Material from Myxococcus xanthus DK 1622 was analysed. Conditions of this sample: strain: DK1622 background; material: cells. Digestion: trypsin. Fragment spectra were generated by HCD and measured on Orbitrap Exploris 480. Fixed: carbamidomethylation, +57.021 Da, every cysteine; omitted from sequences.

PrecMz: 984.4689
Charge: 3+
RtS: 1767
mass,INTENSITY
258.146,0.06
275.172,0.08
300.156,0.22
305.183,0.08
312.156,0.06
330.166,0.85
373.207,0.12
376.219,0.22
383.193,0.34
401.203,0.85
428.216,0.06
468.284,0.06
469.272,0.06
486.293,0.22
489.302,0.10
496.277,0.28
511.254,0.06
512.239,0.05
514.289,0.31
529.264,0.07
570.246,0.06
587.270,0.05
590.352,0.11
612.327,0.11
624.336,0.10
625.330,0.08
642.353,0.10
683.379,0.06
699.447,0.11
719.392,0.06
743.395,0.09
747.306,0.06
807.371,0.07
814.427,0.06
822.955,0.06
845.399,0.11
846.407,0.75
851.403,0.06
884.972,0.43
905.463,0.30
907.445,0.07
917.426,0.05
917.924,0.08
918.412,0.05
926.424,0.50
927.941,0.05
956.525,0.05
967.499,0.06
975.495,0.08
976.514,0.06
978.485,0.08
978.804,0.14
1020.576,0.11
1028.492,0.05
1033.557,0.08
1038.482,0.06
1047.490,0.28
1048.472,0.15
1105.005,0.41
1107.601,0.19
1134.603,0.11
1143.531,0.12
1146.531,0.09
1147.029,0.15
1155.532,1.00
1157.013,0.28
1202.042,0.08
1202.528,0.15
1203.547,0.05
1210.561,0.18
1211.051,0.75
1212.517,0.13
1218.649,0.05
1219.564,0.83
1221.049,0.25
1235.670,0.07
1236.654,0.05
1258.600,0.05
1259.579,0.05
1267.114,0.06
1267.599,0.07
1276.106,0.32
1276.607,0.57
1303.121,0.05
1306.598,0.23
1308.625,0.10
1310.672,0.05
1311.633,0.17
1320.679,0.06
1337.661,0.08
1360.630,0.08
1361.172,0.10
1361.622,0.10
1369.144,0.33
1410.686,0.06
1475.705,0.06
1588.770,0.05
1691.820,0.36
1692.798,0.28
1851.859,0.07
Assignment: TLDALQTDELCPCNWTKGEETLTQK, 90%
Modified residues: only the fixed ones; Theoretical neutral mass: 2950.3688 Da; Backbone bonds with an ion: 18 of 24; Species: Myxococcus xanthus; Residues whose order the peaks leave open: T1-L2, E9-L10, P12-N14, G18-E19, Q24-K25
Fragment ions:
m/z 275.172: y2
m/z 376.219: y3
m/z 489.302: y4
m/z 590.352: y5
m/z 719.392: y6
m/z 905.463: y8
m/z 1033.557: y9
m/z 1134.603: y10
m/z 1320.679: y11
m/z 1691.820: y14
m/z 846.407: y14(2+)
m/z 1851.859: y15
m/z 926.424: y15(2+)
m/z 1047.490: y17(2+)
m/z 1105.005: y18(2+)
m/z 1155.532: y19(2+)
m/z 1219.564: y20(2+)
m/z 1276.106: y21(2+)
m/z 1311.633: y22(2+)
m/z 1369.144: y23(2+)
m/z 330.166: b3
m/z 401.203: b4
m/z 514.289: b5
m/z 642.353: b6
m/z 743.395: b7
m/z 258.146: y2-NH3
m/z 917.426: y15-H2O(2+)
m/z 917.924: y15-NH3(2+)
m/z 1038.482: y17-H2O(2+)
m/z 1146.531: y19-H2O(2+)
m/z 1147.029: y19-NH3(2+)
m/z 1210.561: y20-H2O(2+)
m/z 1211.051: y20-NH3(2+)
m/z 1267.599: y21-NH3(2+)
m/z 1303.121: y22-NH3(2+)
m/z 1360.630: y23-NH3(2+)
m/z 312.156: b3-H2O
m/z 383.193: b4-H2O
m/z 496.277: b5-H2O
m/z 624.336: b6-H2O
m/z 625.330: b6-NH3
m/z 373.207: a4
m/z 486.293: a5
m/z 978.804: parent-NH3(3+)
m/z 300.156: internal-LDA
m/z 428.216: internal-DALQ
m/z 1276.607: y21(2+) iso1